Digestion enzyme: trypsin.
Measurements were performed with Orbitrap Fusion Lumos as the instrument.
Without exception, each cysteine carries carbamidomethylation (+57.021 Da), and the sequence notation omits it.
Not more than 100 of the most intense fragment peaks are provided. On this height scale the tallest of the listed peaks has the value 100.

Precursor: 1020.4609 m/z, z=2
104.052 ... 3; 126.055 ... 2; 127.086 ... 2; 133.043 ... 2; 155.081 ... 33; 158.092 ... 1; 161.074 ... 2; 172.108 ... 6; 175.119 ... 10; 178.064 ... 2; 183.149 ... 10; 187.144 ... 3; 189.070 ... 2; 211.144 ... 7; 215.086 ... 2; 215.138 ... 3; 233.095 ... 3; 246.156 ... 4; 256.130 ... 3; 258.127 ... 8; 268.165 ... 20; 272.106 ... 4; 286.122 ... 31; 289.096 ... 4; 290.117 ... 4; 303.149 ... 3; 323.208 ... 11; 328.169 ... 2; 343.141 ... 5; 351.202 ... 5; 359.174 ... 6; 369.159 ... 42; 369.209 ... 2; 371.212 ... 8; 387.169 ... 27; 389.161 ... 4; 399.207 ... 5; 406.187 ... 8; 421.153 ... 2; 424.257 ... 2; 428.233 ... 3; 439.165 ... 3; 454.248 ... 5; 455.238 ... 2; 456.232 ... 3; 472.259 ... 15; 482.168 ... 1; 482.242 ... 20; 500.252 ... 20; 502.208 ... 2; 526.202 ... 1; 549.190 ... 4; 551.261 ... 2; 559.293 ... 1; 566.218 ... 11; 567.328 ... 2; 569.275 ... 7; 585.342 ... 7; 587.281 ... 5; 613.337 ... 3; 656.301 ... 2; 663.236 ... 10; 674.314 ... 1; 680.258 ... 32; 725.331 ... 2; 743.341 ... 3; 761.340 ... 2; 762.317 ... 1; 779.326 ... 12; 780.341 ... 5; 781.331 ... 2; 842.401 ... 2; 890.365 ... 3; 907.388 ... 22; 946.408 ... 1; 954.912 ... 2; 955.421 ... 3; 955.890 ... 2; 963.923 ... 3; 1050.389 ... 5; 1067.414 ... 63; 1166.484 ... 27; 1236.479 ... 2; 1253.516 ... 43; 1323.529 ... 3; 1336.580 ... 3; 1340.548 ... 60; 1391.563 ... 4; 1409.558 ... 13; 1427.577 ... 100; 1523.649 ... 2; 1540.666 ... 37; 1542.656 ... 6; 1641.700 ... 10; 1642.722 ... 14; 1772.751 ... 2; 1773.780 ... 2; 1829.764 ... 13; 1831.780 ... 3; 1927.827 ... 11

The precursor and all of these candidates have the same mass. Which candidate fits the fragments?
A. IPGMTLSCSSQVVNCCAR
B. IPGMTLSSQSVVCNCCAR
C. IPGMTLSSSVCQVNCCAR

C, that is, IPGMTLSSSVCQVNCCAR. Matched b and y fragment ions: 18 for A, 18 for B and 22 for C.

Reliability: 0.99
Marked peaks: 104.052: M immonium; 127.086: int. PG-CO; 133.043: C(cam) immonium; 155.081: int. PG; 158.092: y1-NH3+; 161.074: int. GM-CO; 175.119: y1+; 183.149: a2+; 187.144: int. TL-CO; 189.070: int. GM; 211.144: b2+; 215.086: int. MT-H2O; 215.138: int. TL; 233.095: int. MT; 246.156: y2+; 268.165: b3+; 272.106: int. GMT-H2O; 286.122: int. PGM; 289.096: int. CQ; 290.117: int. GMT; 371.212: a4+; 387.169: int. PGMT; 389.161: y3-NH3+; 399.207: b4+; 406.187: y3+; 472.259: a5+; 482.242: b5-H2O+; 500.252: b5+; 502.208: int. CQVN; 549.190: y4-NH3+; 566.218: y4+; 585.342: a6+; 587.281: int. PGMTLS; 613.337: b6+; 663.236: y5-NH3+; 680.258: y5+; 779.326: y6+; 890.365: y7-NH3+; 907.388: y7+; 954.912: y17-H2O++; 955.421: y17-H2O++ M+1; 963.923: y17++; 1050.389: y8-NH3+; 1067.414: y8+; 1166.484: y9+; 1236.479: y10-NH3+; 1253.516: y10+; 1323.529: y11-NH3+; 1340.548: y11+; 1409.558: y12-H2O+; 1427.577: y12+; 1523.649: y13-NH3+; 1540.666: y13+; 1641.700: y14+; 1772.751: y15+; 1829.764: y16+